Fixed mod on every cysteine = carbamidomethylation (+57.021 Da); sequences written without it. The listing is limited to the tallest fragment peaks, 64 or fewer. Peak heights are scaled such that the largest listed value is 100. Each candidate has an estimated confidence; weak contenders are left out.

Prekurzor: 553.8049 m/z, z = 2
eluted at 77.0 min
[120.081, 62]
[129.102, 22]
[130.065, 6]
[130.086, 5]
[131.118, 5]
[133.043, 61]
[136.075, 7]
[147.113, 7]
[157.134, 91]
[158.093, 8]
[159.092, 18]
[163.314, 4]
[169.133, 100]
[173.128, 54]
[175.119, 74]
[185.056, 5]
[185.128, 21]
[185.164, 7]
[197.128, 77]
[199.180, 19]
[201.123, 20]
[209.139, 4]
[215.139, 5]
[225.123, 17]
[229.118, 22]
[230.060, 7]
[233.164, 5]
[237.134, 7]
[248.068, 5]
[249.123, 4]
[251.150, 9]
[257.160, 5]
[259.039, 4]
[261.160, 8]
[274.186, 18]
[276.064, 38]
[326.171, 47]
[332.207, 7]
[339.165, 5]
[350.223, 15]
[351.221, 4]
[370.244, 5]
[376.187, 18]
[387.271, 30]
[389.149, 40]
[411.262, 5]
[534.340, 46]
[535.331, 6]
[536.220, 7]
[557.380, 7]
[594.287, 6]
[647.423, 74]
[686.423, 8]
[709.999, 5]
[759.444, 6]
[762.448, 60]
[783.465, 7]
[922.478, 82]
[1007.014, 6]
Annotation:
ion	m/z
imm(F)	120.081
imm(C(cam))	133.043
a_2	157.134
y_1-NH3	158.093
y_1	175.119
b_2	185.128
int(DL-CO)	201.123
int(DL)	229.118
int(LF-CO)	233.164
int(CD-CO)	248.068
y_2-NH3	257.160
int(LF)	261.160
y_2	274.186
int(CD)	276.064
y_3-NH3	370.244
int(DLF)	376.187
y_3	387.271
int(LCD)	389.149
y_4	534.340
int(CDLF)	536.220
y_5	647.423
y_6	762.448
y_7	922.478
Peptide: ALCDLFLVR
Posterior probability: 0.99
Mods: only the fixed ones | Molecular formula: C50H83N13O13S | Matched intensity: 60% | Bonds covered: 7 of 8 | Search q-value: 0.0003 | Source protein: Uncharacterized protein (TDE_0063, Q73RM5) | Position in protein: 359-367 | Species: Treponema denticola

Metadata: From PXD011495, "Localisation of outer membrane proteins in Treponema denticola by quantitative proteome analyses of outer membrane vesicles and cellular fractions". The sample analysed here came from Treponema denticola ATCC 35405. Label-free proteomics of Treponema denticola outer membrane vesicles and cellular fractions to localise outer membrane proteins and lipoproteins. Whole cell samples are compared with other fractions across replicates. Sample details: strain: ATCC 35405. Digestion enzyme: trypsin. The peptides were measured on Q Exactive.